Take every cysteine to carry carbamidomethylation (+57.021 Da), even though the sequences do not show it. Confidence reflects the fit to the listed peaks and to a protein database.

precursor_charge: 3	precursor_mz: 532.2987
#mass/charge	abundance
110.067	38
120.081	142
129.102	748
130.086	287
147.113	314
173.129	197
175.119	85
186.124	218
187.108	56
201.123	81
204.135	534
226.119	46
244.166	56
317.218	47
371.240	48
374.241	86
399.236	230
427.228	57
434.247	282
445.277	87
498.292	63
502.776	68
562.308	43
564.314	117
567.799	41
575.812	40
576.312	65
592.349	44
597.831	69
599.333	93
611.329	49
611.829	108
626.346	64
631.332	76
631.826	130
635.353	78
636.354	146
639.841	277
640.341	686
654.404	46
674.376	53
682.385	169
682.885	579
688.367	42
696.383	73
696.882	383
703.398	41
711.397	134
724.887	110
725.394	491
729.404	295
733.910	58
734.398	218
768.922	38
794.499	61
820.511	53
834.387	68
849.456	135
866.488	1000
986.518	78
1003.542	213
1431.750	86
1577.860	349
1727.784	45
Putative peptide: RLEVRPDHFAGLGK
Confidence: firm
Chemical formula: C71H115N23O19 | Theoretical neutral mass: 1593.8740 Da | Backbone bonds with an ion: 9 of 13 | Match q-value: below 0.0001 | Protein: YCII-related domain-containing protein (SMACR_05525, A0A8S8ZXJ2) | Location: 92-105 | Precursor neutral mass: 1593.874 Da | Residues whose order the peaks leave open: R1-E3, V4-R5, P6-D7
Peak labels: 866.488: b7; 129.102: y1-H2O; 204.135: y2; 147.113: y1; 729.404: y7; 130.086: y1-NH3; 639.841: b11^2+; 399.236: b3; 186.124: y2-H2O; 1003.542: b8; 120.081: F immonium; 849.456: b7-NH3; 724.887: b13^2+; 445.277: y5; 374.241: y4; 1431.750: b13-NH3; 986.518: b8-NH3; 631.332: b11-NH3^2+; 696.383: b12^2+; 187.108: y2-NH3; 611.329: b10^2+; 371.240: a3; 317.218: y3; 654.404: b5; 592.349: y6; 575.812: b9^2+

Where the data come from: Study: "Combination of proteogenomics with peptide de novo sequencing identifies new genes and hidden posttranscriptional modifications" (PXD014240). Biological source: Sordaria macrospora. Experimental condition: strain: R19027 (wild type); genotype: wild type; genome: PRJNA391581; material: mycelium; time: 7 days; medium: BMM liquid medium; method: trypsin digestion, pH 8. Proteolytic enzyme: trypsin.